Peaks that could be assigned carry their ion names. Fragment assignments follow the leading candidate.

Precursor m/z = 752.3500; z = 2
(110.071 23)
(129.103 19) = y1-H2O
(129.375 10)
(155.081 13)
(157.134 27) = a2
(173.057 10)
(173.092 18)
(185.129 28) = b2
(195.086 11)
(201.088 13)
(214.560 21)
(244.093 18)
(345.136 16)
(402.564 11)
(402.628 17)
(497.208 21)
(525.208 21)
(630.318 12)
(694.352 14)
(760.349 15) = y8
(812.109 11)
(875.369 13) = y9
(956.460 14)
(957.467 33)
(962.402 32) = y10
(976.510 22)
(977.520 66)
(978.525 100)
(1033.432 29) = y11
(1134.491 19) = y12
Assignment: ALGQTASDGSGPEDAK
Estimated probability: 0.90
Also possible: none close
Mods: none; Elemental formula: C60H98N18O27; Theoretical neutral mass: 1502.6849 Da; Explained intensity: 27%; Neutral mass: 1502.685 Da

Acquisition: The sample comes from Sus scrofa domesticus. Proteolysis was carried out with trypsin. MS instrument: Q Exactive HF | fragmentation: HCD.